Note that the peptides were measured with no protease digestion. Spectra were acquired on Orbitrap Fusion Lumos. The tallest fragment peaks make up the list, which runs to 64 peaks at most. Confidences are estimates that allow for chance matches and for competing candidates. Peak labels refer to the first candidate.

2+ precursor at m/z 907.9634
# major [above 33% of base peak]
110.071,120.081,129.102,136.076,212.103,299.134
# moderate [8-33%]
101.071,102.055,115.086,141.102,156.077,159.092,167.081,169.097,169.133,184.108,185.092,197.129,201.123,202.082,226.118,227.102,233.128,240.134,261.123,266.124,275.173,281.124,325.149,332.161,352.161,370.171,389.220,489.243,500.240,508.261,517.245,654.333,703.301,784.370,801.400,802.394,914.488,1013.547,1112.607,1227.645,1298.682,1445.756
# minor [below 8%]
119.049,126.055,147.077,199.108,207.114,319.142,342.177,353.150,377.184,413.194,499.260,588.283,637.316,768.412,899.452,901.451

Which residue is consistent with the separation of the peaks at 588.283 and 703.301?
The residue matching the gap of 115.018 is aspartate (D), residue mass 115.027.

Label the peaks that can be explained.
imm(H) 110.07, b2 212.10, b3 299.13, imm(F) 120.08, y5 654.33, b4 370.17, y6 801.40, b4-H2O 352.16, b7 703.30, y11 1298.68, b3-H2O 281.12, y7 914.49, y8 1013.55, y12 1445.76, a5 489.24, a2 184.11, y9 1112.61, y10 1227.65, b5 517.25, b8-H2O 784.37, y4-NH3 500.24, imm(Q) 101.07, y2 275.17, int. HQ 266.12, int. NS 202.08, int. HQNK 508.26, y3 389.22, b9 901.45, y4-H2O 499.26, y1 147.08, int. FHQ 413.19, b4-NH3 353.15, b6 588.28, precursor-NH3^2+ 899.45, int. SAFA 377.18, y5-NH3 637.32, a4 342.18

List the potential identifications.
PNSAFADVVIFHQNKQ [confident]

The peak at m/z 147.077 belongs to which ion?
The peak at m/z 147.077 is y1: the last residue (Q), charge 1+.

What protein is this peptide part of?
LOW QUALITY PROTEIN: homeobox protein 2-like (LOC108253070, A0A3Q0J9Q9), residues 140 to 155; the same sequence is also encoded elsewhere (other genes: 1).

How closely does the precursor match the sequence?
The calculated m/z comes out at 907.9628, for an error of +0.6 ppm.